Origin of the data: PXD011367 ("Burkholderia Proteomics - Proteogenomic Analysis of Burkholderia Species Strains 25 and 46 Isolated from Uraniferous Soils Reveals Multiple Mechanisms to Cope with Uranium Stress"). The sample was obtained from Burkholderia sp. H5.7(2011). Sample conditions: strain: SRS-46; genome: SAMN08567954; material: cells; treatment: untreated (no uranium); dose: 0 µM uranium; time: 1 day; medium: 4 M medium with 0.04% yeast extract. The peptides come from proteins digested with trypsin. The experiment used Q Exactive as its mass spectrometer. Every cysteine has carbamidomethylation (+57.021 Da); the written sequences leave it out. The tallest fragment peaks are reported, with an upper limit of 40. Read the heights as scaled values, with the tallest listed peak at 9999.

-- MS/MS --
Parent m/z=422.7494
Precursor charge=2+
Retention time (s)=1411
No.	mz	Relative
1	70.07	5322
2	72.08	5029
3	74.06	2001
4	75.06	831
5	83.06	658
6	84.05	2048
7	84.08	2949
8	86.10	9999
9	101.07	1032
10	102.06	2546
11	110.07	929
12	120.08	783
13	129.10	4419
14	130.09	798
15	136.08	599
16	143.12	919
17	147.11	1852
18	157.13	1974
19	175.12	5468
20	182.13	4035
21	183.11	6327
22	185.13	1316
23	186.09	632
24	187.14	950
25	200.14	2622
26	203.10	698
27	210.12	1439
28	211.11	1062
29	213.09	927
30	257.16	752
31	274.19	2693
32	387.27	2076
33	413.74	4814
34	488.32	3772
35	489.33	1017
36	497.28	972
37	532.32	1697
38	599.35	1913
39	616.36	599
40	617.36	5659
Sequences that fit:
1. QVETIVR (prob. 0.99)
Calculated mass: 843.4814 Da; Precursor error: +3.3 ppm; Matched intensity: 57%; Cleavages seen: 5 of 6; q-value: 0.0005; Observed mass: 843.484 Da; Residues the ladder does not order: Q1-V2
Peaks accounted for: 175.12 is y1+, 274.19 is y2+, 387.27 is y3+, 488.32 is y4+, 617.36 is y5+, 257.16 is y2-NH3+, 599.35 is y5-H2O+, 210.12 is b2-H2O+, 211.11 is b2-NH3+, 101.07 is a1+, 200.14 is a2+, 413.74 is precursor-H2O++, 72.08 is imm V, 74.06 is imm T, 84.05 is imm E-H2O, 86.10 is imm L/I, 102.06 is imm E